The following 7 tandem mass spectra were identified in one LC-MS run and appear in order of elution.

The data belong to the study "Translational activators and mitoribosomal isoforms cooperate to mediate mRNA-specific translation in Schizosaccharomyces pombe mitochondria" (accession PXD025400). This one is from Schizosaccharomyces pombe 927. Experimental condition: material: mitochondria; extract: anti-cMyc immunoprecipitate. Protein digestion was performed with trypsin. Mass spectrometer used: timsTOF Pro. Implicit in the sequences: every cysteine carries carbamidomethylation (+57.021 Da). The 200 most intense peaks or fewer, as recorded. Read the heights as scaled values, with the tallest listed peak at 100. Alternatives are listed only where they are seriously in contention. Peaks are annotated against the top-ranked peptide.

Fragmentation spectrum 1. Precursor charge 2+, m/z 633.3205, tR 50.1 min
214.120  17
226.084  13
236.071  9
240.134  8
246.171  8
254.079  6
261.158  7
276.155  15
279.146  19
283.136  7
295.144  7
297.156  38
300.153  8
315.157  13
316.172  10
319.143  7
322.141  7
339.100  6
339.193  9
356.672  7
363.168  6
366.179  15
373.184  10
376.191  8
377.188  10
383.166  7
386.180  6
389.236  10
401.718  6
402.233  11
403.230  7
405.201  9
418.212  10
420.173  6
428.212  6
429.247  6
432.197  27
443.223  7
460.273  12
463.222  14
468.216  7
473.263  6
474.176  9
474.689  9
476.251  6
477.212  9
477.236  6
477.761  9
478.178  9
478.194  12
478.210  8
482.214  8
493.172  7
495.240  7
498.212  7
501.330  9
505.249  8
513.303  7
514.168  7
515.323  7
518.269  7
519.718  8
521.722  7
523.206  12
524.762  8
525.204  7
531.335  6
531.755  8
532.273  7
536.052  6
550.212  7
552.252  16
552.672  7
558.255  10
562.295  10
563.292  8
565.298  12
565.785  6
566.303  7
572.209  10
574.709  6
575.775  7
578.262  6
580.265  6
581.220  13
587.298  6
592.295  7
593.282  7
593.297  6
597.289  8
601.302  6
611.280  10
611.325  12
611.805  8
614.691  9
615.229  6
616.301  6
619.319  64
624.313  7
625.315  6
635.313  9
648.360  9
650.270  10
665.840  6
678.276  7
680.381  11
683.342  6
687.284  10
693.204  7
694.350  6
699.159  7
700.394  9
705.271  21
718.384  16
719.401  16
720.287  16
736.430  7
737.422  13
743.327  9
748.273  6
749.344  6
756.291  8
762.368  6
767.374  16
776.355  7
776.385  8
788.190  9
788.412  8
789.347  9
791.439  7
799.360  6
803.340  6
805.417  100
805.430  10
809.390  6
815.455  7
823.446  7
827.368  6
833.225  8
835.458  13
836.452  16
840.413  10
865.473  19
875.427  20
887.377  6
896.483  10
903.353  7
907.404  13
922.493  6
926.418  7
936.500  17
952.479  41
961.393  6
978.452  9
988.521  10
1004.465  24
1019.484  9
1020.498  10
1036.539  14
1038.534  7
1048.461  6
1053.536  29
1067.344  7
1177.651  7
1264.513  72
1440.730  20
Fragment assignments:
  276.155 y2
  383.166 b4-18
  389.236 y3
  460.273 y4
  624.313 prec-18^2
  719.401 y6-17
  736.430 y6
  789.347 b7-17
  865.473 y7
  922.493 y8
  1019.484 y9-17
  1036.539 y9
Best candidate: TQNGEYIALEK
Confidence: 90%

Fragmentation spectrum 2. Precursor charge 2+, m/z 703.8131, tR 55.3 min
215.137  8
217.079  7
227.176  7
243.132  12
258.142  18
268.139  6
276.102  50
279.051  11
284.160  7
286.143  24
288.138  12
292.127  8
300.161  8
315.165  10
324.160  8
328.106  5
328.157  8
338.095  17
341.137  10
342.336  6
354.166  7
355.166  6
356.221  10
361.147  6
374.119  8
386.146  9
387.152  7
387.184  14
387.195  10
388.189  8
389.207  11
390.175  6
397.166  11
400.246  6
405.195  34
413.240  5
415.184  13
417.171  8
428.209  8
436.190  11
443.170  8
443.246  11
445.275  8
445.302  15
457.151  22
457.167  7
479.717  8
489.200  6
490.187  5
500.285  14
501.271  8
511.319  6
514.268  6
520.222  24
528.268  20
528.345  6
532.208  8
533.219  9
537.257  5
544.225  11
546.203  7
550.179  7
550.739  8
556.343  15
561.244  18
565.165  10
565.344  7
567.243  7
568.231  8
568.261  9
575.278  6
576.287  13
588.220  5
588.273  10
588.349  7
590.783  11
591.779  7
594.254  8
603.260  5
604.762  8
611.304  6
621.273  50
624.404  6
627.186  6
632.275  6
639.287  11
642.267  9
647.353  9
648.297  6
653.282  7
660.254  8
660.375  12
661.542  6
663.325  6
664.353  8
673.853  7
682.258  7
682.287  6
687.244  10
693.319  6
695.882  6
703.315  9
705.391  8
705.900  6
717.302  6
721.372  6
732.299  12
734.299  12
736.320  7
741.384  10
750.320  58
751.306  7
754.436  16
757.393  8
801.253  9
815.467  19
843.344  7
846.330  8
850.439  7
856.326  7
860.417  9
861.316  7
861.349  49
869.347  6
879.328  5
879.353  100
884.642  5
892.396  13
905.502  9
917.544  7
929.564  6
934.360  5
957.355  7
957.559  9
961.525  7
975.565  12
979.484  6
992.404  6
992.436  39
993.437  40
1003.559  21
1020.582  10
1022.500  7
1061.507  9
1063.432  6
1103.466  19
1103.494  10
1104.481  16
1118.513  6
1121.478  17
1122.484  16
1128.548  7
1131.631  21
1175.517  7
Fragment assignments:
  258.142 a3
  286.143 b3
  374.119 int(DEE)
  387.184 y3-18
  388.189 y3-18 iso1
  397.166 b4-18
  405.195 y3
  413.240 int(GLEL)
  415.184 b4
  520.222 y4
  528.268 b5
  561.244 y9^2
  603.260 y5-18
  621.273 y5
  639.287 b6-18
  732.299 y6-18
  750.320 y6
  861.349 y7-18
  879.353 y7
  992.436 y8
  993.437 y8 iso1
  1103.466 y9-18
  1121.478 y9
  1122.484 y9 iso1
Best candidate: DGLELEETDEEK
Confidence: 99%

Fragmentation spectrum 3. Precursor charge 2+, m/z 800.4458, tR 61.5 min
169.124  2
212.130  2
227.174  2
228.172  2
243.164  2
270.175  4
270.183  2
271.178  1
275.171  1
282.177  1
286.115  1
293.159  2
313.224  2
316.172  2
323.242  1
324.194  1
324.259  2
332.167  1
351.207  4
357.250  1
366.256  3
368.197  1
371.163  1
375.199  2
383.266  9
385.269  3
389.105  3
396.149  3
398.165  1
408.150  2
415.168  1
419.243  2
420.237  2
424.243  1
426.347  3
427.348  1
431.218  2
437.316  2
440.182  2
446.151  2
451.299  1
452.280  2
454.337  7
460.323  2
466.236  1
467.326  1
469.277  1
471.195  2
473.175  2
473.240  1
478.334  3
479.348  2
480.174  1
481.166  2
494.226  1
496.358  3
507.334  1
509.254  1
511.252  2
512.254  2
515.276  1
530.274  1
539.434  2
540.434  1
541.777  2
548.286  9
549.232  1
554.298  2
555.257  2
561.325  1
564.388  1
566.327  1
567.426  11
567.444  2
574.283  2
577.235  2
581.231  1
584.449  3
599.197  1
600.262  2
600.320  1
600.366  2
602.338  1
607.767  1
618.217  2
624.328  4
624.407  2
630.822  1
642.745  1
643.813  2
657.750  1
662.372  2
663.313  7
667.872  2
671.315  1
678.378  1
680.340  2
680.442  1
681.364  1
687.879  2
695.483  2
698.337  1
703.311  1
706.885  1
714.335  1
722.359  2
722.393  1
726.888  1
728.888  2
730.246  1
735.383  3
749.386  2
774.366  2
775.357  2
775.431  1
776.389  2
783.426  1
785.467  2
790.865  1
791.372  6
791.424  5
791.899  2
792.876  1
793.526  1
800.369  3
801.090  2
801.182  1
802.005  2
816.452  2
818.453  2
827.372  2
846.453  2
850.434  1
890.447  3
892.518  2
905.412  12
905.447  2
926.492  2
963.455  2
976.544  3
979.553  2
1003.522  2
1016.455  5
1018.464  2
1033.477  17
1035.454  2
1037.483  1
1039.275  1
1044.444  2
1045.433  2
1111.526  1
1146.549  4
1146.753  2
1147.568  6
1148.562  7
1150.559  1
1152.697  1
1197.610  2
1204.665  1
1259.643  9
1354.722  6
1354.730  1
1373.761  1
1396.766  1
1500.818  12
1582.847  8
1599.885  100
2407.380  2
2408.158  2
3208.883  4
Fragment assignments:
  228.172 b2
  323.242 b3-18
  419.243 y3
  426.347 a4
  427.348 a4 iso1
  437.316 b4-17
  454.337 b4
  469.277 int(LIQN)
  530.274 y4-18
  548.286 y4
  567.426 b5
  663.313 y5
  695.483 b6
  791.372 y6
  905.412 y7
  1016.455 y8-17
  1033.477 y8
  1146.549 y9
  1259.643 y10
  1354.722 y11-18
  1500.818 y12
  1599.885 prec
Best candidate: VKLLIQNQDEMIR
Confidence: 99%

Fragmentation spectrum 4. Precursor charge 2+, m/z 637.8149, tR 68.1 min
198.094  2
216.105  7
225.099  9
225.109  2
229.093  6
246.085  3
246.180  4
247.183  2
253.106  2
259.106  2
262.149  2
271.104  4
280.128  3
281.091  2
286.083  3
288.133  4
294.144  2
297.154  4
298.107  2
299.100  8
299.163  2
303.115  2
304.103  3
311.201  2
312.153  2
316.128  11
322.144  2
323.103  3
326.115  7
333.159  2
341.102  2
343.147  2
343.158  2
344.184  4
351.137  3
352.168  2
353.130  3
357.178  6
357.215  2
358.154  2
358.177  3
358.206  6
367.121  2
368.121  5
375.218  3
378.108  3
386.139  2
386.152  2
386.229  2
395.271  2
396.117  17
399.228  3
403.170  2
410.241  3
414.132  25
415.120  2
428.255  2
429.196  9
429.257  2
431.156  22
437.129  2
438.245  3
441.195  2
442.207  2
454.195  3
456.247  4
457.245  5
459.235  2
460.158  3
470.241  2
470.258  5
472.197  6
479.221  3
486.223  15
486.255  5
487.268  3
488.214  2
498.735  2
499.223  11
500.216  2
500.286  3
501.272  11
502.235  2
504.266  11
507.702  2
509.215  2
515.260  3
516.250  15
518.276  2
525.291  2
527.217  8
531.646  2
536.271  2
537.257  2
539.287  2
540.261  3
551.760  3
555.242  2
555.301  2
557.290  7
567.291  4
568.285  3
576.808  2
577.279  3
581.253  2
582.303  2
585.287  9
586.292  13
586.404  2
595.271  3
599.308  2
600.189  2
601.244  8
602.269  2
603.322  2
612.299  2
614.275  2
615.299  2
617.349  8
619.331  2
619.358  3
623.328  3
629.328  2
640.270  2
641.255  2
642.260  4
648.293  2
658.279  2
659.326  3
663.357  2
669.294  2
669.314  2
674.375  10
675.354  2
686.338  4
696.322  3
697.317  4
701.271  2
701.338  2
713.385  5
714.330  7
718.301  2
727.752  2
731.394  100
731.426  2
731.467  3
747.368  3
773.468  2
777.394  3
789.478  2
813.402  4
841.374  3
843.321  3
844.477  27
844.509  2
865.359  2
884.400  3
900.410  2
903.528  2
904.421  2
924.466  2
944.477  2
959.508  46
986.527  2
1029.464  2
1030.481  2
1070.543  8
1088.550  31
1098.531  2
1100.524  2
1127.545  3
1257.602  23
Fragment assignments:
  246.180 y2
  288.133 a2
  316.128 b2
  357.178 int(GGLE)
  357.215 y3-18
  358.177 int(GGLE) iso1
  375.218 y3
  429.196 int(GLEE)
  431.156 b3
  486.255 y4-18
  504.266 y4
  536.271 y10-17^2
  617.349 y5
  640.270 b6-18
  658.279 b6
  674.375 y6
  713.385 y7-18
  731.394 y7
  844.477 y8
  900.410 b8
  959.508 y9
  1029.464 b9
  1070.543 y10-18
  1088.550 y10
Best candidate: WEDIGGLEEVK
Confidence: 99%

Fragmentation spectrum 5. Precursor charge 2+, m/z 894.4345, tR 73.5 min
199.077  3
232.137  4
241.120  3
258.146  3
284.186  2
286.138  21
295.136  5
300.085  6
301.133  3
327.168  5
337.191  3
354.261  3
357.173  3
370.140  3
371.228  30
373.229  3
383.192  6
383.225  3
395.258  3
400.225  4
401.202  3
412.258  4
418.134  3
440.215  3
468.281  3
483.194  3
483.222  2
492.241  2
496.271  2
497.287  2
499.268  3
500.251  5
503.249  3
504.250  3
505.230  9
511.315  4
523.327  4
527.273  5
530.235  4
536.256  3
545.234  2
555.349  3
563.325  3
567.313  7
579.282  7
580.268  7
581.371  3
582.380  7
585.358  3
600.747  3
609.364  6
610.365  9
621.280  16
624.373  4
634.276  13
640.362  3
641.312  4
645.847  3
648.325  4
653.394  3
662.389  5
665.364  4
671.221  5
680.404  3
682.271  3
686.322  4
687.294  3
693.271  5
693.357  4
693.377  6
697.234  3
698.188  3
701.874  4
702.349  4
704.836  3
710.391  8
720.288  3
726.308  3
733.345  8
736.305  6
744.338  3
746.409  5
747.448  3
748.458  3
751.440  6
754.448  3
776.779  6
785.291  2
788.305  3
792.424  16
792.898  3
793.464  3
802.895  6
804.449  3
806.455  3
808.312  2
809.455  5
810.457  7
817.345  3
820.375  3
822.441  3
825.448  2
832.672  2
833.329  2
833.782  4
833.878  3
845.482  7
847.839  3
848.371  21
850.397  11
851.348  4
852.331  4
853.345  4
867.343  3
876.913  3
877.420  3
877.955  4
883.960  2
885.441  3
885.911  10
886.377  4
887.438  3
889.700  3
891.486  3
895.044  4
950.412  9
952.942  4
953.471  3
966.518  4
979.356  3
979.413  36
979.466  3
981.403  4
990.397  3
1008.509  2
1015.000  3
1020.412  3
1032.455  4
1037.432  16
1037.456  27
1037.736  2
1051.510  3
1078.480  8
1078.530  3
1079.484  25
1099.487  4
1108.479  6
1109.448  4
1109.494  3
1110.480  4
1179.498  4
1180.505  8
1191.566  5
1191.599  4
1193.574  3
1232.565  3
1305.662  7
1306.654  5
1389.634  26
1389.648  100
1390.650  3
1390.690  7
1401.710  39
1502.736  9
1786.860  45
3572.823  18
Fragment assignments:
  258.146 a3
  286.138 b3
  383.192 int(DGLP)
  468.281 a5
  492.241 y4
  496.271 b5
  581.371 a6
  609.364 b6
  621.280 y5
  662.389 b7-18
  680.404 b7
  686.322 y13-18^2
  736.305 y6
  751.440 b8
  833.329 y7-18
  851.348 y7
  885.441 prec-18^2
  885.911 prec-17^2
  950.412 y8
  1020.412 y9-17
  1037.432 y9
  1108.479 y10
  1179.498 y11
  1389.648 y13
  1390.650 y13 iso1
  1502.736 y14
Best candidate: LDGLPLAASVDDESTER
Confidence: 99%
Another precursor seems to contribute: ANNSPILVMDVEGTDGR [z=2] - y6 634.276, y7 733.345, b8 809.455, y8 848.371, y9 979.413, y10 1078.480, y11 1191.566, y13 1401.710

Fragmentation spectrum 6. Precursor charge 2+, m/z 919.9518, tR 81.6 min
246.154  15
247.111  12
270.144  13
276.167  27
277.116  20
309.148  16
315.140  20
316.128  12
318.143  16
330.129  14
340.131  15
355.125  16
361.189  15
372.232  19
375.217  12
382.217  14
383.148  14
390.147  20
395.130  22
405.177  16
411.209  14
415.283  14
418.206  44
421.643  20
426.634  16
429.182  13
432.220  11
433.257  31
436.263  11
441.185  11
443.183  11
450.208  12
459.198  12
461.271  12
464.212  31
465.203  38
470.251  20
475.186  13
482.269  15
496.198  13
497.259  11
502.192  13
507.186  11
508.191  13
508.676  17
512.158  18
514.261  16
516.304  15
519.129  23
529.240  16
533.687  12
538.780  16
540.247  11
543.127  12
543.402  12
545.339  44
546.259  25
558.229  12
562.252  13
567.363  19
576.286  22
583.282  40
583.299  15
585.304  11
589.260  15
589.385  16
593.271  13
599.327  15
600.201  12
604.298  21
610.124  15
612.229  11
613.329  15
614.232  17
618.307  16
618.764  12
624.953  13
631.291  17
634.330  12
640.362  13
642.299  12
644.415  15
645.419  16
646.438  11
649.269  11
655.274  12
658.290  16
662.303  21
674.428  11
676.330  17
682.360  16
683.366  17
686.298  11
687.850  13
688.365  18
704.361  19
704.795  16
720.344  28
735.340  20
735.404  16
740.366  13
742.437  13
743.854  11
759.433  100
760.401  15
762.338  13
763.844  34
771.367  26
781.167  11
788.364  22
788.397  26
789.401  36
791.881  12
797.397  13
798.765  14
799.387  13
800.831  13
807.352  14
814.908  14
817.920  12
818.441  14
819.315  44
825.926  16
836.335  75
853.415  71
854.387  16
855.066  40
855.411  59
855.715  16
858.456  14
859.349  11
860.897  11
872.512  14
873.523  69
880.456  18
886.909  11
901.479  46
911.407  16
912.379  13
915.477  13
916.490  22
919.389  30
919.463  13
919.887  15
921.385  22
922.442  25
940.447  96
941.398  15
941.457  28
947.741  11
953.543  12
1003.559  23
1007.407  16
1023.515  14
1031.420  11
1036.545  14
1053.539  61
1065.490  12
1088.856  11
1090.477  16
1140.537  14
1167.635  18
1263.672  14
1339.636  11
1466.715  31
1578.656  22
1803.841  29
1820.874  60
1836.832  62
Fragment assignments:
  276.167 y2
  318.143 b3-18
  465.203 b4
  545.339 y5
  644.415 y6
  687.850 y12^2
  743.854 y13-17^2
  759.433 y7
  819.315 b7-17
  825.926 y14^2
  836.335 b7
  872.512 y8
  1003.559 y9
Best candidate: STFEQNEMIDVIGVTR
Confidence: 99%

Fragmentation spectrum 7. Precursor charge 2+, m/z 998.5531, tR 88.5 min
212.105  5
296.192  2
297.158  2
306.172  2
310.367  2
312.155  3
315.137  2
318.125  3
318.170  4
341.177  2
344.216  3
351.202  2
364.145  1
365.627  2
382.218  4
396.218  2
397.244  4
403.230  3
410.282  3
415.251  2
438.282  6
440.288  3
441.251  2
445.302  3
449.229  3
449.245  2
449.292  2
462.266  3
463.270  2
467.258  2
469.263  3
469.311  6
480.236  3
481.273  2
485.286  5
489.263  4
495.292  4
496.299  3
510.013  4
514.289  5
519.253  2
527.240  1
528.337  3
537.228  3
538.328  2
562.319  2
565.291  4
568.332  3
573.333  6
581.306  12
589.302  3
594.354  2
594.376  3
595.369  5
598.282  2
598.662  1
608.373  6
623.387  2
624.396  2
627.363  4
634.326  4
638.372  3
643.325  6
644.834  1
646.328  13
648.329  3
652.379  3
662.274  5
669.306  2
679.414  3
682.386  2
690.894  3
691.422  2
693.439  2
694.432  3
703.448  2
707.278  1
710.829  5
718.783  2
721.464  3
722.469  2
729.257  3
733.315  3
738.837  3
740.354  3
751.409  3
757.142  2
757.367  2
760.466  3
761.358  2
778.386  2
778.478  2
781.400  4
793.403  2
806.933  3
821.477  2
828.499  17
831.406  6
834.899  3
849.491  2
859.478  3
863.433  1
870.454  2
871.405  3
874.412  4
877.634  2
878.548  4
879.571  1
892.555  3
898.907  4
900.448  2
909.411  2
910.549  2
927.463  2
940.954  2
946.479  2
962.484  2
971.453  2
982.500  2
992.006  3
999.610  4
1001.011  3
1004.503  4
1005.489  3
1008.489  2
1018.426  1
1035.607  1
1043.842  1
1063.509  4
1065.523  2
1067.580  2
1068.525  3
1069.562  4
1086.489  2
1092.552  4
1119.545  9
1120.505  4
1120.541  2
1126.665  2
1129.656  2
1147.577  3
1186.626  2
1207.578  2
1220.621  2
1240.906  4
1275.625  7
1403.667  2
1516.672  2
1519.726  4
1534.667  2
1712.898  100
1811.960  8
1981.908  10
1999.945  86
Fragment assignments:
  212.105 int(PGG)
  312.155 int(VDP)
  318.125 y2-17
  495.292 b6
  608.373 b7
  646.328 y5
  703.448 b8-18
  721.464 b8
  722.469 b8 iso1
  751.409 y14^2
  760.466 b9-18
  761.358 y6
  778.478 b9
  1035.607 b12
  1119.545 y10
  1120.541 y10 iso1
  1275.625 y12
  1712.898 y17
  1811.960 y18
Best candidate: IAVPGGLIGVGTTVDPTLCR
Confidence: 90%